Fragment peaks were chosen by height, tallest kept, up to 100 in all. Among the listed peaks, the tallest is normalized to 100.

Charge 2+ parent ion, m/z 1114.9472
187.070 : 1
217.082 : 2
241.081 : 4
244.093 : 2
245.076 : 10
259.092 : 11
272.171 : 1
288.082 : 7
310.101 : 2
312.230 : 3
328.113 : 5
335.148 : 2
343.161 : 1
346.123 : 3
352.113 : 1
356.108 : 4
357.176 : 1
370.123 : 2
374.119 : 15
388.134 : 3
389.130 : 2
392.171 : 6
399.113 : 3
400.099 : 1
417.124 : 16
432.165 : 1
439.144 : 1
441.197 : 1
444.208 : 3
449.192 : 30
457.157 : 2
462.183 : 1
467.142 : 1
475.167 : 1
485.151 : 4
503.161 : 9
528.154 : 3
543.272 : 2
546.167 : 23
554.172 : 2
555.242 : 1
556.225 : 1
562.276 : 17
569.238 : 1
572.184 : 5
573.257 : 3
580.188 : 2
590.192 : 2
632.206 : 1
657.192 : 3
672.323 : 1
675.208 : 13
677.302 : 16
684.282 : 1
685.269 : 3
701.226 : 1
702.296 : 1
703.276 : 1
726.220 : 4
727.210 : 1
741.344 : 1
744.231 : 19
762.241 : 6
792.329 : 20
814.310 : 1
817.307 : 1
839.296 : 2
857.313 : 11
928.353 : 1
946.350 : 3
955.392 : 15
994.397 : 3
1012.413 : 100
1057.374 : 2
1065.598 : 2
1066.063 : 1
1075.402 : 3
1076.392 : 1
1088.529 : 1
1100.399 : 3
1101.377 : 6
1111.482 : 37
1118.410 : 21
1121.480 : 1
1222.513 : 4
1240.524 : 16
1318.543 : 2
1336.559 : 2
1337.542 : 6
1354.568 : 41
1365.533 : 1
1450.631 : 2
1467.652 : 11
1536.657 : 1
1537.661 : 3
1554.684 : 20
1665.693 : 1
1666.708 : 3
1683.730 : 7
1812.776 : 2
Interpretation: [Carbamyl]-EDEEESLNEVGYDDIGGC[Carbamidomethyl]R
Confidence: 99%
PTMs: carbamylation on the N-terminus and carbamidomethylation on C18
Formula: C88H133N25O41S
Calculated mass: 2227.8812 Da
Precursor error: -0.6 ppm
Protein: Transitional endoplasmic reticulum ATPase (VCP, P55072)
Precursor neutral mass: 2227.880 Da
Stretches of unproven order: E1-D2, C18-R19
Annotated peaks:
| m/z | ion |
|---|---|
| 335.15 | y2 +C[Carbamidomethyl]R |
| 392.17 | y3 +G |
| 449.19 | y4 +G |
| 562.28 | y5 +I |
| 677.30 | y6 +D |
| 792.33 | y7 +D |
| 955.39 | y8 +Y |
| 1012.41 | y9 +G |
| 1111.48 | y10 +V |
| 1240.52 | y11 +E |
| 1354.57 | y12 +N |
| 1467.65 | y13 +L |
| 1554.68 | y14 +S |
| 1683.73 | y15 +E |
| 1812.78 | y16 +E |
| 288.08 | b2 +[Carbamyl]-ED |
| 417.12 | b3 +E |
| 546.17 | b4 +E |
| 675.21 | b5 +E |
| 762.24 | b6 +S |
| 1118.41 | b9 +LNE |
| 432.17 | y4-NH3 |
| 994.40 | y9-H2O |
| 1222.51 | y11-H2O |
| 1336.56 | y12-H2O |
| 1337.54 | y12-NH3 |
| 1450.63 | y13-NH3 |
| 1537.66 | y14-NH3 |
| 1666.71 | y15-NH3 |
| 399.11 | b3-H2O |
| 528.15 | b4-H2O |
| 657.19 | b5-H2O |
| 744.23 | b6-H2O |
| 857.31 | b7-H2O |
| 1100.40 | b9-H2O |
| 1101.38 | b9-NH3 |
| 389.13 | a3 |
| 217.08 | internal ES |
| 241.08 | internal EE-H2O |
| 244.09 | internal NE |
| 245.08 | internal DE |
| 259.09 | internal EE |
| 328.11 | internal EES-H2O |
| 343.16 | internal NEV |
| 346.12 | internal EES |
| 356.11 | internal DEE-H2O |
| 357.18 | internal LNE |
| 370.12 | internal EEE-H2O |
| 374.12 | internal DEE |
| 388.13 | internal EEE |
| 444.21 | internal ESLN |
| 475.17 | internal EEES |
| 503.16 | internal DEEE |

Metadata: Biological source: Homo sapiens. Sample details: strain: BT-474; material: cultured breast cancer cells; extract: phosphopeptide enrichment; fraction: 1. The protein sample was treated with trypsin for digestion. MS2 fragmentation method: HCD.